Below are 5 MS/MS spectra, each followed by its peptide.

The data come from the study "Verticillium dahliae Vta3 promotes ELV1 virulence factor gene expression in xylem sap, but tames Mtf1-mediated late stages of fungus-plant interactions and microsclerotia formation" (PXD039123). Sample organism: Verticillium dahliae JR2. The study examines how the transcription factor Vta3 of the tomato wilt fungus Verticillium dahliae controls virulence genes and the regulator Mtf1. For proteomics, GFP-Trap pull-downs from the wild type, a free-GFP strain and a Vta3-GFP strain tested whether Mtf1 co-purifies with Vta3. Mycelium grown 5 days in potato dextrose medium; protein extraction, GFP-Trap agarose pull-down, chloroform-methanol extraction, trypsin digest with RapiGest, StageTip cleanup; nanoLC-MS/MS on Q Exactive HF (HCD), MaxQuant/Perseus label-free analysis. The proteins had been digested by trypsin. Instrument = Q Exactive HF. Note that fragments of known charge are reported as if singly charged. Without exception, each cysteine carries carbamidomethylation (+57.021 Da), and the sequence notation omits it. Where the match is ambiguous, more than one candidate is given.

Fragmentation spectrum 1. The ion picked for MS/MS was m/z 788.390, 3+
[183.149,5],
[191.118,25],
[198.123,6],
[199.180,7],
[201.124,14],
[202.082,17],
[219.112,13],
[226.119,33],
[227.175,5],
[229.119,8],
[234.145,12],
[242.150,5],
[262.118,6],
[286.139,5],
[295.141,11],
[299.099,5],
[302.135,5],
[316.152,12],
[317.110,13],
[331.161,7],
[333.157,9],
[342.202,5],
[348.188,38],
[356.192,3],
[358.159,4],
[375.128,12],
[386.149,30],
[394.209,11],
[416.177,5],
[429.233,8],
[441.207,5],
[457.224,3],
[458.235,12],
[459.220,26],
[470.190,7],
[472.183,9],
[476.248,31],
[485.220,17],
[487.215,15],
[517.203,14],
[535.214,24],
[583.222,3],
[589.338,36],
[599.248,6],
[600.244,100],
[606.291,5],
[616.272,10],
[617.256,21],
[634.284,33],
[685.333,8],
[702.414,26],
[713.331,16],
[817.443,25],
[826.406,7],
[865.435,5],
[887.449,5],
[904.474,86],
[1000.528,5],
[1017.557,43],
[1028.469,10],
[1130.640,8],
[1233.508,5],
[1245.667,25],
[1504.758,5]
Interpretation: AFNSDVPQCVDILSDILQNSK - 99%
Chemical formula: C101H163N27O36S
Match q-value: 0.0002
Peak labels:
[183.149,5] unassigned,
[191.118,25] a2,
[198.123,6] int PQ-CO,
[199.180,7] int IL-CO,
[201.124,14] int LS,
[202.082,17] int NS,
[219.112,13] b2,
[226.119,33] int PQ,
[227.175,5] int IL,
[229.119,8] int DI,
[234.145,12] y2,
[242.150,5] int LQ,
[262.118,6] int FN,
[286.139,5] unassigned,
[295.141,11] unassigned,
[299.099,5] int NSD-H2O,
[302.135,5] int SDV,
[316.152,12] int LSD,
[317.110,13] int NSD,
[331.161,7] y3-NH3,
[333.157,9] b3,
[342.202,5] int DIL,
[348.188,38] y3,
[356.192,3] int LQN,
[358.159,4] unassigned,
[375.128,12] unassigned,
[386.149,30] int PQC,
[394.209,11] unassigned,
[416.177,5] int NSDV,
[429.233,8] int DILS,
[441.207,5] unassigned,
[457.224,3] unassigned,
[458.235,12] y4-H2O,
[459.220,26] y4-NH3,
[470.190,7] unassigned,
[472.183,9] unassigned,
[476.248,31] y4,
[485.220,17] int VPQC,
[487.215,15] unassigned,
[517.203,14] b5-H2O,
[535.214,24] b5,
[583.222,3] unassigned,
[589.338,36] unassigned,
[599.248,6] unassigned,
[600.244,100] int PQCVD,
[606.291,5] a6,
[616.272,10] b6-H2O,
[617.256,21] b6-NH3,
[634.284,33] b6,
[685.333,8] unassigned,
[702.414,26] y6,
[713.331,16] b7-H2O,
[817.443,25] y7,
[826.406,7] unassigned,
[865.435,5] y15(2+),
[887.449,5] y8-NH3,
[904.474,86] y8,
[1000.528,5] y9-NH3,
[1017.557,43] y9,
[1028.469,10] unassigned,
[1130.640,8] y10,
[1233.508,5] b11,
[1245.667,25] y11,
[1504.758,5] y13

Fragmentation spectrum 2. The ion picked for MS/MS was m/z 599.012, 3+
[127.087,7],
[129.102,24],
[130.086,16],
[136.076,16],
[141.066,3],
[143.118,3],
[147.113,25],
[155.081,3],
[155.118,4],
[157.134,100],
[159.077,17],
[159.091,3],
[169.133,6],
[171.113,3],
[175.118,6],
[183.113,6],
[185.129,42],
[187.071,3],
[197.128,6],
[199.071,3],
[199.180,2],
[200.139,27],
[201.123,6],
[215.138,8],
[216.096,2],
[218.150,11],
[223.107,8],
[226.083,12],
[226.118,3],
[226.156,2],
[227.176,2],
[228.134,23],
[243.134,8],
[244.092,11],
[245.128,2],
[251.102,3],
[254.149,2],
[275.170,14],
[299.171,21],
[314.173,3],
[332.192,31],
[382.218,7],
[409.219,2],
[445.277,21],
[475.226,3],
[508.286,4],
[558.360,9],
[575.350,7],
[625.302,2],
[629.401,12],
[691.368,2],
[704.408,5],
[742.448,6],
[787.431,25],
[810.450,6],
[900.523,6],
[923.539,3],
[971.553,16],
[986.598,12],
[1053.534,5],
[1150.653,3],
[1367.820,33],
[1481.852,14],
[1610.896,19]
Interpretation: ALENPQRPFLAILGGAK - 99%
Chemical formula: C82H135N23O22
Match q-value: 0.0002
Peak labels:
[127.087,7] unassigned,
[129.102,24] y1-H2O,
[130.086,16] y1-NH3,
[136.076,16] unassigned,
[141.066,3] unassigned,
[143.118,3] int LG-CO,
[147.113,25] y1,
[155.081,3] unassigned,
[155.118,4] unassigned,
[157.134,100] a2,
[159.077,17] unassigned,
[159.091,3] unassigned,
[169.133,6] unassigned,
[171.113,3] int LG,
[175.118,6] unassigned,
[183.113,6] unassigned,
[185.129,42] b2,
[187.071,3] unassigned,
[197.128,6] unassigned,
[199.071,3] unassigned,
[199.180,2] int IL-CO,
[200.139,27] y2-H2O,
[201.123,6] y2-NH3,
[215.138,8] int LE-CO,
[216.096,2] int EN-CO,
[218.150,11] y2,
[223.107,8] unassigned,
[226.083,12] int EN-H2O,
[226.118,3] int PQ,
[226.156,2] unassigned,
[227.176,2] int IL,
[228.134,23] int LGG,
[243.134,8] int LE,
[244.092,11] int EN,
[245.128,2] int PF,
[251.102,3] unassigned,
[254.149,2] unassigned,
[275.170,14] y3,
[299.171,21] int LGGA,
[314.173,3] b3,
[332.192,31] y4,
[382.218,7] int PQR,
[409.219,2] unassigned,
[445.277,21] y5,
[475.226,3] unassigned,
[508.286,4] unassigned,
[558.360,9] y6,
[575.350,7] unassigned,
[625.302,2] unassigned,
[629.401,12] y7,
[691.368,2] unassigned,
[704.408,5] unassigned,
[742.448,6] unassigned,
[787.431,25] unassigned,
[810.450,6] unassigned,
[900.523,6] unassigned,
[923.539,3] unassigned,
[971.553,16] unassigned,
[986.598,12] y10,
[1053.534,5] b9,
[1150.653,3] unassigned,
[1367.820,33] y13,
[1481.852,14] y14,
[1610.896,19] y15

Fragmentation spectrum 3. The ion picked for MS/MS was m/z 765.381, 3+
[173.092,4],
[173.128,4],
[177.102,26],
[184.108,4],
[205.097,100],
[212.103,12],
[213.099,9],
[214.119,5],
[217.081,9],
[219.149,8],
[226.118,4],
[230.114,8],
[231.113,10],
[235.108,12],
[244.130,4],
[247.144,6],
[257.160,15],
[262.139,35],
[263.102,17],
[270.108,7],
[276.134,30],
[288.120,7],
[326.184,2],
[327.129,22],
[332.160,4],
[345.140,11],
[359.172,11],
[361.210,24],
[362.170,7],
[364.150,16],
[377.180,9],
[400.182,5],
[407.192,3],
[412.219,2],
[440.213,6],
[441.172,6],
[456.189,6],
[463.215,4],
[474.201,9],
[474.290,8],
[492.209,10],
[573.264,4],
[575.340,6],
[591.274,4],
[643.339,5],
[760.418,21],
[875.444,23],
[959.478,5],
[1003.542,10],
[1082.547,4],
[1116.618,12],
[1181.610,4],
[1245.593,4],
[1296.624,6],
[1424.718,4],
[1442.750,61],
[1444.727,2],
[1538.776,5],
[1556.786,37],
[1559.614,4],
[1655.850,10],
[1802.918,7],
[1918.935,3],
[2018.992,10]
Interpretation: FGATDFVNPNDLKDGQTIVDK - 99%
Chemical formula: C101H156N26O35
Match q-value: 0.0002
Peak labels:
[173.092,4] int AT,
[173.128,4] unassigned,
[177.102,26] a2,
[184.108,4] int NP-CO,
[205.097,100] b2,
[212.103,12] int NP,
[213.099,9] unassigned,
[214.119,5] int VN,
[217.081,9] int TD,
[219.149,8] int FV-CO,
[226.118,4] unassigned,
[230.114,8] int QT,
[231.113,10] unassigned,
[235.108,12] int DF-CO,
[244.130,4] y2-H2O,
[247.144,6] int FV,
[257.160,15] unassigned,
[262.139,35] y2,
[263.102,17] int DF,
[270.108,7] int ATD-H2O,
[276.134,30] b3,
[288.120,7] int ATD,
[326.184,2] unassigned,
[327.129,22] int PND,
[332.160,4] unassigned,
[345.140,11] int GATD,
[359.172,11] b4-H2O,
[361.210,24] y3,
[362.170,7] int DFV,
[364.150,16] int TDF,
[377.180,9] b4,
[400.182,5] unassigned,
[407.192,3] unassigned,
[412.219,2] unassigned,
[440.213,6] int PNDL,
[441.172,6] int NPND,
[456.189,6] unassigned,
[463.215,4] int TDFV,
[474.201,9] b5-H2O,
[474.290,8] y4,
[492.209,10] b5,
[573.264,4] unassigned,
[575.340,6] y5,
[591.274,4] unassigned,
[643.339,5] unassigned,
[760.418,21] y7,
[875.444,23] y8,
[959.478,5] y17(2+),
[1003.542,10] y9,
[1082.547,4] unassigned,
[1116.618,12] y10,
[1181.610,4] unassigned,
[1245.593,4] unassigned,
[1296.624,6] unassigned,
[1424.718,4] y13-H2O,
[1442.750,61] y13,
[1444.727,2] unassigned,
[1538.776,5] y14-H2O,
[1556.786,37] y14,
[1559.614,4] unassigned,
[1655.850,10] y15,
[1802.918,7] y16,
[1918.935,3] unassigned,
[2018.992,10] y18

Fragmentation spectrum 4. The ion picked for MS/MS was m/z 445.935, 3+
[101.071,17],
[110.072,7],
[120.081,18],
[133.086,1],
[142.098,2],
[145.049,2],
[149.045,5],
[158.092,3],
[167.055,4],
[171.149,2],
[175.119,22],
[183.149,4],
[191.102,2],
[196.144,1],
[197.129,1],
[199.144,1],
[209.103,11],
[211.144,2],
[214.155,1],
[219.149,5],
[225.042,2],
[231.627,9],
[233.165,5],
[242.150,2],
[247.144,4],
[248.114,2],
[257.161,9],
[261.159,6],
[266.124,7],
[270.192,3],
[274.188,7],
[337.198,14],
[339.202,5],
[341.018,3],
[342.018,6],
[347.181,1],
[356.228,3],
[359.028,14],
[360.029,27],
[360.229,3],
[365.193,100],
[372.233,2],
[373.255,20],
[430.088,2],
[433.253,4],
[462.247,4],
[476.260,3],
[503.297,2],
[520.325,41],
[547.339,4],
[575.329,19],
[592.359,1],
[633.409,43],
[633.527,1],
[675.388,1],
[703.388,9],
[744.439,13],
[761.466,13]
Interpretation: HAGVPLQLFVVR - 99%
Chemical formula: C63H102N18O14
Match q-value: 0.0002
Peak labels:
[101.071,17] Imm-Q,
[110.072,7] Imm-H,
[120.081,18] Imm-F,
[133.086,1] unassigned,
[142.098,2] unassigned,
[145.049,2] unassigned,
[149.045,5] unassigned,
[158.092,3] y1-NH3,
[167.055,4] unassigned,
[171.149,2] int VV-CO,
[175.119,22] y1,
[183.149,4] int PL-CO,
[191.102,2] unassigned,
[196.144,1] unassigned,
[197.129,1] int VP,
[199.144,1] int VV,
[209.103,11] b2,
[211.144,2] int PL,
[214.155,1] int LQ-CO,
[219.149,5] int FV-CO,
[225.042,2] unassigned,
[231.627,9] b5(2+),
[233.165,5] int LF-CO,
[242.150,2] int LQ,
[247.144,4] int FV,
[248.114,2] b3-H2O,
[257.161,9] y2-NH3,
[261.159,6] int LF,
[266.124,7] b3,
[270.192,3] unassigned,
[274.188,7] y2,
[337.198,14] a4,
[339.202,5] int PLQ,
[341.018,3] unassigned,
[342.018,6] unassigned,
[347.181,1] b4-H2O,
[356.228,3] y3-NH3,
[359.028,14] unassigned,
[360.029,27] unassigned,
[360.229,3] int LFV,
[365.193,100] b4,
[372.233,2] unassigned,
[373.255,20] y3,
[430.088,2] unassigned,
[433.253,4] unassigned,
[462.247,4] b5,
[476.260,3] unassigned,
[503.297,2] y4-NH3,
[520.325,41] y4,
[547.339,4] a6,
[575.329,19] b6,
[592.359,1] unassigned,
[633.409,43] y5,
[633.527,1] unassigned,
[675.388,1] unassigned,
[703.388,9] b7,
[744.439,13] y6-NH3,
[761.466,13] y6

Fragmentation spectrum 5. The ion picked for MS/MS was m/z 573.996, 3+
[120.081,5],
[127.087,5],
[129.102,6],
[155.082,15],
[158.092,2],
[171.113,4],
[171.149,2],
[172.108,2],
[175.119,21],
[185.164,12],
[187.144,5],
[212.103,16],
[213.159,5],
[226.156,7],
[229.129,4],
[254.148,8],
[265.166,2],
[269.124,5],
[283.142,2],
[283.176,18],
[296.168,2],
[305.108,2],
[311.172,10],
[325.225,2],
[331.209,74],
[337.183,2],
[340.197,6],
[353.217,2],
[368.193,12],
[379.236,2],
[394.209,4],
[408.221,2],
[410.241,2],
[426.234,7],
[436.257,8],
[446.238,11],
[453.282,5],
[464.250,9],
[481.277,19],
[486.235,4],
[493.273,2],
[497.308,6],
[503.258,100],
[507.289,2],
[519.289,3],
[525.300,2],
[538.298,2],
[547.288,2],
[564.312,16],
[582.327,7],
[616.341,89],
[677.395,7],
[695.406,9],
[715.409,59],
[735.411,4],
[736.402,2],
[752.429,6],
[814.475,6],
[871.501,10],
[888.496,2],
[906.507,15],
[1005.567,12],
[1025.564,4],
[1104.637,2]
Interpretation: IGPNVTIGPGVVIGDGVR - 99%
Chemical formula: C76H130N22O23
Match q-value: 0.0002
Peak labels:
[120.081,5] unassigned,
[127.087,5] int GP-CO,
[129.102,6] unassigned,
[155.082,15] int GP,
[158.092,2] y1-NH3,
[171.113,4] b2,
[171.149,2] unassigned,
[172.108,2] unassigned,
[175.119,21] y1,
[185.164,12] int VI-CO,
[187.144,5] unassigned,
[212.103,16] int PN,
[213.159,5] int VI,
[226.156,7] unassigned,
[229.129,4] unassigned,
[254.148,8] int PGV,
[265.166,2] unassigned,
[269.124,5] int GPN,
[283.142,2] unassigned,
[283.176,18] unassigned,
[296.168,2] unassigned,
[305.108,2] unassigned,
[311.172,10] int PNV,
[325.225,2] unassigned,
[331.209,74] y3,
[337.183,2] unassigned,
[340.197,6] unassigned,
[353.217,2] int PGVV,
[368.193,12] int GPNV,
[379.236,2] unassigned,
[394.209,4] unassigned,
[408.221,2] unassigned,
[410.241,2] unassigned,
[426.234,7] unassigned,
[436.257,8] y9(2+),
[446.238,11] y4,
[453.282,5] a5,
[464.250,9] b5-NH3,
[481.277,19] b5,
[486.235,4] y5-NH3,
[493.273,2] unassigned,
[497.308,6] unassigned,
[503.258,100] y5,
[507.289,2] unassigned,
[519.289,3] unassigned,
[525.300,2] int PNVTI,
[538.298,2] unassigned,
[547.288,2] unassigned,
[564.312,16] b6-H2O,
[582.327,7] b6,
[616.341,89] y6,
[677.395,7] b7-H2O,
[695.406,9] b7,
[715.409,59] y7,
[735.411,4] b8-NH3,
[736.402,2] unassigned,
[752.429,6] b8,
[814.475,6] y8,
[871.501,10] y9,
[888.496,2] b10-H2O,
[906.507,15] b10,
[1005.567,12] b11,
[1025.564,4] y11,
[1104.637,2] b12